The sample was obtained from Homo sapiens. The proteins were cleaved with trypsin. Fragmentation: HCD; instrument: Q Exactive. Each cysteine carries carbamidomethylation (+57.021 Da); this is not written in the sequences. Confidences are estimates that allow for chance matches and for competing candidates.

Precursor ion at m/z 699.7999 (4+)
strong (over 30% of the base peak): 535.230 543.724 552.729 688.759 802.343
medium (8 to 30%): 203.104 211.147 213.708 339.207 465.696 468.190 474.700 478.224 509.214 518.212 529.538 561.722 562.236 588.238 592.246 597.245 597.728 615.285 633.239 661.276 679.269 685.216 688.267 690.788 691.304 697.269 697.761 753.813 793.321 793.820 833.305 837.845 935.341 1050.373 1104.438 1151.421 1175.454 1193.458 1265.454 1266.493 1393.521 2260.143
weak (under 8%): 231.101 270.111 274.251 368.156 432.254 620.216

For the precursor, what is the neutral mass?
Applying (m/z − 1.00728) × 4 yields 2795.170 Da.

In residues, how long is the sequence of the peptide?
25 amino acid residues.

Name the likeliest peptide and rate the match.
TEHSHSPGDSSAPIQNTDCCHSSER 99%

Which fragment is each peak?
| m/z | ion |
|---|---|
| 203.104 | a2 |
| 231.101 | b2 |
| 270.111 | internal-PGD |
| 368.156 | b3 |
| 465.696 | b9-H2O(2+) |
| 474.700 | b9(2+) |
| 478.224 | y4 |
| 509.214 | b10-H2O(2+) |
| 518.212 | b10(2+) |
| 535.230 | y13(3+) |
| 552.729 | b11-H2O(2+) |
| 561.722 | b11(2+) |
| 588.238 | b12-H2O(2+) |
| 592.246 | b5 |
| 597.245 | b12(2+) |
| 615.285 | y5 |
| 633.239 | y10(2+) |
| 661.276 | b6-H2O |
| 679.269 | b6 |
| 688.267 | y11-H2O(2+) |
| 688.759 | y11-NH3(2+) |
| 697.269 | y11(2+) |
| 753.813 | y12(2+) |
| 793.321 | y13-H2O(2+) |
| 793.820 | y13-NH3(2+) |
| 802.343 | y13(2+) |
| 837.845 | y14(2+) |
| 935.341 | y7 |
| 1050.373 | y8 |
| 1104.438 | b11-H2O |
| 1151.421 | y9 |
| 1175.454 | b12-H2O |
| 1265.454 | y10 |
| 1393.521 | y11 |

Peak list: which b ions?
b2, b3, b5, b6, b9, b10, b11 and b12.